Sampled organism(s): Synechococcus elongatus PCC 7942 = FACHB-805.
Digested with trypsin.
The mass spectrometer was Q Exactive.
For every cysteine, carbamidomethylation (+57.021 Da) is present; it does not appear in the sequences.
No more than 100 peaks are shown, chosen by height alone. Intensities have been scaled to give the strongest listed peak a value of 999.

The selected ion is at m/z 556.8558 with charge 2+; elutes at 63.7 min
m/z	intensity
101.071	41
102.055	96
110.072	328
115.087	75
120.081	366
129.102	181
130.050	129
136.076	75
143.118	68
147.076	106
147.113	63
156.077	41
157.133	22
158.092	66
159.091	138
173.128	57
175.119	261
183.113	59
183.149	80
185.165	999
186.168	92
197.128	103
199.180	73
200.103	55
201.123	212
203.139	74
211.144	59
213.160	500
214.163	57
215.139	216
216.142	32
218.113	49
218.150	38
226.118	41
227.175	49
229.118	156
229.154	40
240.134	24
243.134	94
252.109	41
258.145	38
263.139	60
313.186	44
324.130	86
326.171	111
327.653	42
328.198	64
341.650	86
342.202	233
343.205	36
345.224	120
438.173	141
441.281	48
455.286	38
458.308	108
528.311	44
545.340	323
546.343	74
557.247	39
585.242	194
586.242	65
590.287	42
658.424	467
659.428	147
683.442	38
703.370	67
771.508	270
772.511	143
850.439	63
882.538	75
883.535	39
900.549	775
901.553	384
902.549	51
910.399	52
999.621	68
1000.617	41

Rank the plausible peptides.
LVEILSLGLR
Match confidence: 0.99

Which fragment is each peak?
102.055 = immonium E; 158.092 = y1-NH3; 173.128 = int. LS-CO; 175.119 = y1; 183.113 = int. LS-H2O; 185.165 = a2; 186.168 = a2 13C; 199.180 = int. IL-CO; 201.123 = int. LS; 213.160 = b2; 214.163 = b2 13C; 215.139 = int. EI-CO; 216.142 = int. EI-CO 13C; 227.175 = int. IL; 229.118 = int. VE; 240.134 = int. SLG-H2O; 243.134 = int. EI; 258.145 = int. SLG; 328.198 = y3-NH3; 342.202 = b3; 343.205 = b3 13C; 345.224 = y3; 441.281 = y4-NH3; 455.286 = b4; 458.308 = y4; 528.311 = y5-NH3; 545.340 = y5; 546.343 = y5 13C; 658.424 = y6; 659.428 = y6 13C; 771.508 = y7; 772.511 = y7 13C; 882.538 = y8-H2O; 883.535 = y8-H2O 13C; 900.549 = y8; 901.553 = y8 13C; 902.549 = y8 13C2; 999.621 = y9; 1000.617 = y9 13C

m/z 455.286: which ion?
m/z 455.286 is identified as b4, representing the first 4 residues (LVEI), charge 1+.

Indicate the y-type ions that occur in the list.
y1, y3, y4, y5, y6, y7, y8 and y9.